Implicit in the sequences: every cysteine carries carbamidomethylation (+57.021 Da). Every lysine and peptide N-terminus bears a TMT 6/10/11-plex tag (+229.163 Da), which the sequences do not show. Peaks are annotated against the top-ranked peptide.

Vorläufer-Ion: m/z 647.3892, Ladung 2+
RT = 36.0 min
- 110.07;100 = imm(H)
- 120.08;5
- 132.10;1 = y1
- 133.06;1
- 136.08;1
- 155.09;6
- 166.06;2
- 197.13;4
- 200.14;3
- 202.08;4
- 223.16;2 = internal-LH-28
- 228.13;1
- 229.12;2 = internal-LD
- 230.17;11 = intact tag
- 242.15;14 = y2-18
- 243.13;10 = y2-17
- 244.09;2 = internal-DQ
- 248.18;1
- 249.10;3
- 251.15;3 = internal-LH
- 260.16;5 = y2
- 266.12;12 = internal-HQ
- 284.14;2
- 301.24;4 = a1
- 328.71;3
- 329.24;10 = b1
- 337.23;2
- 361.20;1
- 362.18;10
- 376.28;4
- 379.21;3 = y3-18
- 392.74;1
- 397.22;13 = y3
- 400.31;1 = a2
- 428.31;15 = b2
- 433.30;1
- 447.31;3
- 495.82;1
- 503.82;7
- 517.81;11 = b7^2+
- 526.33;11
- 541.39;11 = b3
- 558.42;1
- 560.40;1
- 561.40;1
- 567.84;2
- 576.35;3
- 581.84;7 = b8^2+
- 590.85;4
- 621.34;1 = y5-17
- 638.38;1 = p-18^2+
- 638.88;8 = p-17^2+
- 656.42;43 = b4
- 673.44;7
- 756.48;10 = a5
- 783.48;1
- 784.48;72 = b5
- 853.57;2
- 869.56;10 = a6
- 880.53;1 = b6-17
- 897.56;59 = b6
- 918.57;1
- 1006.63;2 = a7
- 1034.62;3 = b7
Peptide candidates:
1. VVLDQLHQL 99%
Molecular formula: C56[13C]4H101N14[15N]O16
Calculated monoisotopic mass: 1292.7655 Da
Bonds covered: 8 of 8
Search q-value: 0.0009
Specificity: one end was not made by the enzyme

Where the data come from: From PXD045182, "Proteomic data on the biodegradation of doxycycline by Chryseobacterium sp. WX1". The sample originates from Chryseobacterium sp. P567. The sample: strain: WX1; material: cells; time: 24 h; medium: doxycycline degradation medium. Proteolytic enzyme: trypsin. Instrument: Orbitrap Exploris 480; fragmentation: HCD.